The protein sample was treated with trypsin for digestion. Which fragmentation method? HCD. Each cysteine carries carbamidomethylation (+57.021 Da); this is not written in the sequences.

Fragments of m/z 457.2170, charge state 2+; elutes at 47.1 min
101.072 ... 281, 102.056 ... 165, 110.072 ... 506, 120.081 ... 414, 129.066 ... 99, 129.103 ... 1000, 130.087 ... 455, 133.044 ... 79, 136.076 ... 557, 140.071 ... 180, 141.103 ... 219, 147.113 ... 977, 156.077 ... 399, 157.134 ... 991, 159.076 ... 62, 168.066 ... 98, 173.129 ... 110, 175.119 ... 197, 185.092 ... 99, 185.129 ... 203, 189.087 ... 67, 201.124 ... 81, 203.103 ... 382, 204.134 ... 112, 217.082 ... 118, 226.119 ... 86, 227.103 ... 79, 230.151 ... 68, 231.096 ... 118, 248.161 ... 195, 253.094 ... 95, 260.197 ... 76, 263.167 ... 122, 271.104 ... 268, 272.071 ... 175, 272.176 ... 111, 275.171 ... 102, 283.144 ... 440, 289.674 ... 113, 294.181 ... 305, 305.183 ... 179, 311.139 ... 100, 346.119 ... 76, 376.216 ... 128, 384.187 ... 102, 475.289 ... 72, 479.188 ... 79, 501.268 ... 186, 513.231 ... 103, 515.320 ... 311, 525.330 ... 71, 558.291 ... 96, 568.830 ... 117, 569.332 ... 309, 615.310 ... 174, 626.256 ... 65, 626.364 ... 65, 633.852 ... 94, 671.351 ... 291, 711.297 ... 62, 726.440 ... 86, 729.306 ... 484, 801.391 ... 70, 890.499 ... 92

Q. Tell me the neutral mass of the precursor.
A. 912.419 Da, found by subtracting 1.00728 from the m/z and multiplying the difference by 2.

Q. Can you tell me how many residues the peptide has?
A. It contains 8 residues.

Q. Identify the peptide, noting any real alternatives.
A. {"AISEELDH": "99%"}

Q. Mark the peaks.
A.
imm. E: 102.056
imm. H: 110.072
y_1: 156.077
a_2: 157.134
b_2: 185.129
y_2-H2O: 253.094
y_2: 271.104
y_3: 384.187
y_4: 513.231
y_6-H2O: 711.297
y_6: 729.306

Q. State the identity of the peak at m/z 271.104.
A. Ion y_2 is the peak at m/z 271.104: the last 2 residues (DH), charge 1+.